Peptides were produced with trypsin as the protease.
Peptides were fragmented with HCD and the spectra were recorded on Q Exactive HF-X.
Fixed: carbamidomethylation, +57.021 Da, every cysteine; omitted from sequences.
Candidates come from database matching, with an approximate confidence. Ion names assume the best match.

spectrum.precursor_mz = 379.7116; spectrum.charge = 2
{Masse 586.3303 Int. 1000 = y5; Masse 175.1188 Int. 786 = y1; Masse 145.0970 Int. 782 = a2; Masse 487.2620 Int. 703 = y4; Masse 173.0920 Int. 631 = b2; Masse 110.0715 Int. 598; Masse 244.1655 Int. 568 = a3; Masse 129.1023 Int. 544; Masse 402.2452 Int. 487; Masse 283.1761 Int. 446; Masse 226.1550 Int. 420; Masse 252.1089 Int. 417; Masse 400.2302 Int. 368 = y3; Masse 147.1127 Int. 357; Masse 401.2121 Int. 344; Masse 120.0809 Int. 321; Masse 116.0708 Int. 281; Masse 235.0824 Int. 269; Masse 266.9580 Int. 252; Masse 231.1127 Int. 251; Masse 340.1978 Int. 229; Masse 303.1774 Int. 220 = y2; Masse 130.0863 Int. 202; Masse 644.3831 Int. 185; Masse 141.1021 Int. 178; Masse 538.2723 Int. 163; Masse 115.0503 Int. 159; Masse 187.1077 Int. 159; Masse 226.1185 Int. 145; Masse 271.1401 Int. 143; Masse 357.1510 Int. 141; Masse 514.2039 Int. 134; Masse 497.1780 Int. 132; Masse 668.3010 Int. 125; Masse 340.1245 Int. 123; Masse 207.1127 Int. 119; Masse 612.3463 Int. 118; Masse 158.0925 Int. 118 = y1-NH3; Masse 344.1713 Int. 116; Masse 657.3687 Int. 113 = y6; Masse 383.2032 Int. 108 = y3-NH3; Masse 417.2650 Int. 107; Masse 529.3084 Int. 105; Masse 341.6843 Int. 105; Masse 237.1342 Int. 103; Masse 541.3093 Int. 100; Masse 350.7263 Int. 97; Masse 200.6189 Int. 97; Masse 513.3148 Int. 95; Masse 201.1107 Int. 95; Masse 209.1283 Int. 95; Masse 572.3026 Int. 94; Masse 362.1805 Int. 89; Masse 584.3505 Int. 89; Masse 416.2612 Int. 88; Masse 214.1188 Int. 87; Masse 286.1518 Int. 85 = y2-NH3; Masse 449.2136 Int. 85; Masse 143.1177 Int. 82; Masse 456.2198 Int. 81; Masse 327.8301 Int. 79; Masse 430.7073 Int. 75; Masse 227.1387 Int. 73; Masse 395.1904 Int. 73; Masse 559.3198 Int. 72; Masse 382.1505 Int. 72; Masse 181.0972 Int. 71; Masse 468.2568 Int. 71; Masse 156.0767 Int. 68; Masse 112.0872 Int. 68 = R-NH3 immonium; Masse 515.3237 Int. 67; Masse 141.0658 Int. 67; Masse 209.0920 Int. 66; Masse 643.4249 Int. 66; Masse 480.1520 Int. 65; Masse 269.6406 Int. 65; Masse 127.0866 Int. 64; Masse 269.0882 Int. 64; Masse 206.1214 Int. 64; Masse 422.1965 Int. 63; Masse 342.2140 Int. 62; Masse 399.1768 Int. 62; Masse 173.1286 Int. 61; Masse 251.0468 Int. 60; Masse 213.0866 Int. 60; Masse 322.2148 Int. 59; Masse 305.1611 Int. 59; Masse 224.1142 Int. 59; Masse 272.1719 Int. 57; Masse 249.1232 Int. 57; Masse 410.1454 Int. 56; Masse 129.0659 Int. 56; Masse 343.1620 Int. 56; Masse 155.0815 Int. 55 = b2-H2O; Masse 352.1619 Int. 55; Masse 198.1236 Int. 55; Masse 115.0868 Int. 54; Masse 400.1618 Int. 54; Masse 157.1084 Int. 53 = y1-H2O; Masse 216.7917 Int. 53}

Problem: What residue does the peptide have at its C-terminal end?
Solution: The residue is arginine (R).

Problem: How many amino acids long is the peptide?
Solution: 7 amino acid residues.

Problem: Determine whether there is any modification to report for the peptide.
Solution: None.

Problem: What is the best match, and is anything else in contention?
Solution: TAVSPQR (0.99)

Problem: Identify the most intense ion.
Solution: m/z 586.3303 is assigned as y5, that is, the last 5 residues (VSPQR), charge 1+.